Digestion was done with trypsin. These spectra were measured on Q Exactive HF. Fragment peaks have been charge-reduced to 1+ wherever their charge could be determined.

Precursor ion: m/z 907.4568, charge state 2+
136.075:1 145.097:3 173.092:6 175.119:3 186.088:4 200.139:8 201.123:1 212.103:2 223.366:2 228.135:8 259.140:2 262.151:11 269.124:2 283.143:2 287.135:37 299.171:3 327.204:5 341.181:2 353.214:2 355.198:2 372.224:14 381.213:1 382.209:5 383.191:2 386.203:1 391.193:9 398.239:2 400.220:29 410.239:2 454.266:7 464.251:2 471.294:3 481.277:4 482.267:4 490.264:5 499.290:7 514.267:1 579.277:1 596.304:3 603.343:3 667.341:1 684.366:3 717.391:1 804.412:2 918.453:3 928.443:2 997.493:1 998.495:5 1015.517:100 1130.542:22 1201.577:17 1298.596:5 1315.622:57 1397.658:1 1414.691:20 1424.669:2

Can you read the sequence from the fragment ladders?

Neutral mass 1812.899 Da (precursor m/z 907.4568, 2+).

In the y series, reading runs from the C-terminus and begins at water plus a proton (19.018):
y1 175.119: +156.101 = R
y2 262.151: +87.032 = S
y3 391.193: +129.042 = E
y4 490.264: +99.071 = V
y5 603.343: +113.079 = L/I
y6 717.391: +114.048 = N
y ion 1015.517: +298.126 = an open gap
y ion 1130.542: +115.025 = D
y ion 1201.577: +71.035 = A
y ion 1315.622: +114.045 = N
y ion 1414.691: +99.069 = V
From the last y ion up to MH+: 399.22 = an open gap

b series, N-terminal end first, starting from the mass of a proton (1.007):
b2 173.092: +172.085 = perhaps A + T (order unknown)
b3 287.135: +114.043 = N
b4 400.220: +113.085 = L/I
b5 499.290: +99.070 = V
b7 684.366: +185.076 = perhaps A + N, or G + Q (order unknown)

What the steps support is <gap 172.085>NLVNAD<gap 298.126>NLVESR; they leave the rest open. I and L are not distinguished.

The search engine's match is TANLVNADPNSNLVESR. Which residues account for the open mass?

TA accounts for the 172.085 gap (calc. 172.085).
PNS accounts for the 298.126 gap (calc. 298.128).
Calculated mass 1812.897 Da; observed 1812.899 Da.

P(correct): 99%
Ions assigned:
145.097 → a2
173.092 → b2
175.119 → y1
186.088 → AN internal
200.139 → NL-CO internal
212.103 → PN internal
228.135 → NL internal
259.140 → a3
262.151 → y2
269.124 → b3-H2O
287.135 → b3
299.171 → ANL internal
327.204 → NLV internal
372.224 → a4
382.209 → b4-H2O
383.191 → b4-NH3
391.193 → y3
398.239 → ANLV internal
400.220 → b4
471.294 → a5
481.277 → b5-H2O
490.264 → y4
499.290 → b5
596.304 → b6-NH3
603.343 → y5
667.341 → b7-NH3
684.366 → b7
717.391 → y6
998.495 → y9-NH3
1015.517 → y9
1130.542 → y10
1201.577 → y11
1298.596 → y12-NH3
1315.622 → y12
1397.658 → y13-NH3
1414.691 → y13